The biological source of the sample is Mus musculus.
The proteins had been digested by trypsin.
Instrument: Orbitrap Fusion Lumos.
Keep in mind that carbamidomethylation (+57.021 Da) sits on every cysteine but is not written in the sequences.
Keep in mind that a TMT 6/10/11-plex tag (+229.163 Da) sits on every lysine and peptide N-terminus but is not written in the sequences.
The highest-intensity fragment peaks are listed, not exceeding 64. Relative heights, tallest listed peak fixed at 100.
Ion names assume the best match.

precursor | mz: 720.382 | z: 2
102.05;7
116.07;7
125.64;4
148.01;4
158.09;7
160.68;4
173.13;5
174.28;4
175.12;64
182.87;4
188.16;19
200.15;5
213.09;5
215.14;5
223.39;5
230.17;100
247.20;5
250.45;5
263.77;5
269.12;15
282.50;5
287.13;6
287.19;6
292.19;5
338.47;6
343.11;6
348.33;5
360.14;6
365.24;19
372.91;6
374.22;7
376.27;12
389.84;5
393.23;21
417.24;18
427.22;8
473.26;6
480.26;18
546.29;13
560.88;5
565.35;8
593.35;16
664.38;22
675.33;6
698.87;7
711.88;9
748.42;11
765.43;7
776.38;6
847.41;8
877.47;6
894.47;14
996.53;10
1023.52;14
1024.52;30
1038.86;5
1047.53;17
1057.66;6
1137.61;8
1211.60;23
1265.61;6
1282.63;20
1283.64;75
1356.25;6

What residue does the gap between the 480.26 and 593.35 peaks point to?
Observed difference: 113.09. Matching residue: leucine or isoleucine (L/I). Residue mass: 113.08.

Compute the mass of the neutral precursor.
Taking the proton mass 1.00728 off the m/z and then multiplying by 2 gives 1438.749 Da.

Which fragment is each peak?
{"175.12": "y1+ +R", "417.24": "y3+ +IE", "546.29": "y4+ +E", "675.33": "y5+ +E", "776.38": "y6+ +T", "847.41": "y7+ +A", "1047.53": "y9+ +SL", "393.23": "b1+ +Y", "480.26": "b2+ +S", "593.35": "b3+ +L", "664.38": "b4+ +A", "765.43": "b5+ +T", "894.47": "b6+ +E", "1023.52": "b7+ +E", "158.09": "y1-NH3+", "287.13": "y2-NH3+", "365.24": "a1+", "565.35": "a3+", "360.14": "TEE internal", "102.05": "imm(E)", "230.17": "whole tag"}

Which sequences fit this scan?
YSLATEEIER (confidence 0.99)

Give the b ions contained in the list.
b1, b2, b3, b4, b5, b6 and b7.

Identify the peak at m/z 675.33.
The ion y5+ accounts for m/z 675.33: the last 5 residues (EEIER), charge 1+.

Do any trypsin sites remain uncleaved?
Missed cleavages: none.

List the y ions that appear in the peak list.
y1, y3, y4, y5, y6, y7 and y9.